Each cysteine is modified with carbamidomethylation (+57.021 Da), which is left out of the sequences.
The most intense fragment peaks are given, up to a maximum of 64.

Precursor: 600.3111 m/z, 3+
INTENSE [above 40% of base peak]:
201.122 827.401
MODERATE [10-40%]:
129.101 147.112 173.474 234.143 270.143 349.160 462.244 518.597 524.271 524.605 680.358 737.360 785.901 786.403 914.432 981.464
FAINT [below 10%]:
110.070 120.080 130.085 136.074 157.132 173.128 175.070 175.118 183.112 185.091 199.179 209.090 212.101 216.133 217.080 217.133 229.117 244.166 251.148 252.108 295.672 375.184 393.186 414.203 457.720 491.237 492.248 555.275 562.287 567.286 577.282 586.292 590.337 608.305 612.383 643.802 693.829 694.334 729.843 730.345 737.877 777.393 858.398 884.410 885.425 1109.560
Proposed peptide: DLPNHLKPFECTLSK
P(correct): 0.99
Modifications: only the fixed ones; Formula: C80H127N21O24S; Calculated monoisotopic mass: 1797.9084 Da; Error: +1.7 ppm; Share of listed intensity explained: 57%; Backbone bonds with an ion: 8 of 14; Order not shown by the fragments: D1-L2, P3-N4, H5-L6, F9-E10, C11-L13
Identified fragments: 110.070: H immonium, 120.080: F immonium, 129.101: y1-H2O, 130.085: y1-NH3, 147.112: y1, 201.122: a2, 216.133: y2-H2O, 229.117: b2, 234.143: y2, 349.160: int(PNH), 462.244: int(LPNH), 491.237: y8(2+), 524.271: y13(3+), 524.605: y13(3+) isotope, 590.337: int(PNHLK), 608.305: y5, 680.358: y11(2+), 777.393: y13-NH3(2+), 785.901: y13(2+), 786.403: y13(2+) isotope, 884.410: y7, 981.464: y8, 1109.560: y9

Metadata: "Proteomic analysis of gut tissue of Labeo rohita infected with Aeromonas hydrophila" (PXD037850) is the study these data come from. The sample is from Labeo rohita. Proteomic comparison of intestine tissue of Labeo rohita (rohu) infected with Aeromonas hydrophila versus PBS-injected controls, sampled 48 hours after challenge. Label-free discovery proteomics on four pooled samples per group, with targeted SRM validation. Digestion enzyme: trypsin. Instrument: Orbitrap Fusion (fragmentation by HCD).